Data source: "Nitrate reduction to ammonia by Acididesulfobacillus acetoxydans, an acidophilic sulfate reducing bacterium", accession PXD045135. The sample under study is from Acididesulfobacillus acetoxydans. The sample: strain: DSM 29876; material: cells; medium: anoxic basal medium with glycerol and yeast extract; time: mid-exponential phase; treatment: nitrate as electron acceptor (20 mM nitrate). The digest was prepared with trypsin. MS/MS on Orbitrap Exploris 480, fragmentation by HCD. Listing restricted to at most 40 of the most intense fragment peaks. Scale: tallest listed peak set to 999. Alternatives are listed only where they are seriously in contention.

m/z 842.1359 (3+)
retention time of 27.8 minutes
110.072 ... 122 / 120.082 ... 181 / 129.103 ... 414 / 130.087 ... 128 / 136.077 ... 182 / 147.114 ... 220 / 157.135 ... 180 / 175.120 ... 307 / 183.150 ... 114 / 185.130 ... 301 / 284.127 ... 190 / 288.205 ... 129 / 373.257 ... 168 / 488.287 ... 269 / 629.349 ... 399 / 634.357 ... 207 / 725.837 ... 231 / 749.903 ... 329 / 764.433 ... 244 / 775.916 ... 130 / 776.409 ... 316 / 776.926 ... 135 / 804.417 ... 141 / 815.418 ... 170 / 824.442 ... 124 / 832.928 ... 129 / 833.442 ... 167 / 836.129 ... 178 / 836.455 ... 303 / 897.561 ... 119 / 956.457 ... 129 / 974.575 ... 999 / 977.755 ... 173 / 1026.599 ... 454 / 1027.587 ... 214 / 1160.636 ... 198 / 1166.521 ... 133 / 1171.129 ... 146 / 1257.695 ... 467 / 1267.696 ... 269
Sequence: IAVLDRTKEPGSPGEPLYLDVVR, near certain
Molecular formula: C113H186N30O35
Calculated mass: 2523.3697 Da
Error: +6.4 ppm
Matched intensity: 64%
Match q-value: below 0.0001
From protein: Pyruvate:ferredoxin oxidoreductase (DEACI_1074, A0A8S0WWS8)
Protein positions: 324-346
Protein's organism: Acididesulfobacillus acetoxydans
Annotated peaks:
* 175.120 = y1
* 373.257 = y3
* 488.287 = y4
* 764.433 = y6
* 974.575 = y8
* 1160.636 = y10
* 1257.695 = y11
* 629.349 = y11^2+
* 749.903 = y14^2+
* 185.130 = b2
* 897.561 = b8
* 1026.599 = b9
* 1267.696 = b12
* 634.357 = b12^2+
* 775.916 = b15^2+
* 824.442 = b16^2+
* 157.135 = a2
* 836.129 = prec-18^3+
* 836.455 = prec-17^3+
* 284.127 = internal-EPG
* 136.077 = immonium Y